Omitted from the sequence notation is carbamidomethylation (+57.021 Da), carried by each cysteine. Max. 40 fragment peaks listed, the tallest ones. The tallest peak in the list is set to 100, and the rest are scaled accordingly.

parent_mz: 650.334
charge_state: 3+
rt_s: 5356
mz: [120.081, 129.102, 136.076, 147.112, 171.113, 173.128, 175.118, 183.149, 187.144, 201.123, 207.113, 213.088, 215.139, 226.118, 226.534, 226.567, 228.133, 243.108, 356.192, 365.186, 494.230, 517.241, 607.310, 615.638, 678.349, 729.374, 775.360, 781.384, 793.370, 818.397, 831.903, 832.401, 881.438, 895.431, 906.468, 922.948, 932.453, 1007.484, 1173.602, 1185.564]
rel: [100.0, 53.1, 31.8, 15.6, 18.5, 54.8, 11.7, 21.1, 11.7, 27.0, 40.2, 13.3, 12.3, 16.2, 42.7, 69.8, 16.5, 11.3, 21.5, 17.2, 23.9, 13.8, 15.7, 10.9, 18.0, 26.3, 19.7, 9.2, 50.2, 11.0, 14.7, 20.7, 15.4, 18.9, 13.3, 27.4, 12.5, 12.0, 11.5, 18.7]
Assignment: LNQIGSVTETLDAIEM[+15.9949]AK [99%]
Mods: oxidation on M16; Molecular formula: C82H141N21O31S; Monoisotopic mass: 1947.9823 Da; Intensity explained: 34%; Cleavages seen: 9 of 17; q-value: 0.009; From protein: Enolase (eno, H9UEN1); Measured neutral mass: 1947.980 Da
Peaks accounted for: 129.102 (y1-H2O); 793.370 (y7); 201.123 (y2-NH3); 729.374 (y7-CH4SO); 494.230 (y4); 356.192 (b3); 775.360 (y7-H2O); 678.349 (y6); 365.186 (y3); 228.133 (b2); 607.310 (y5); 147.112 (y1); 906.468 (y8); 1173.602 (y11-CH4SO)

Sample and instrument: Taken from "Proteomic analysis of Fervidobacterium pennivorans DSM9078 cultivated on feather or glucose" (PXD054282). Species of origin: Fervidobacterium pennivorans DSM 9078. Experimental condition: strain: DSM 9078; genome: CP003260. The digestion used trypsin. What were the spectra measured on? Orbitrap Exploris 480.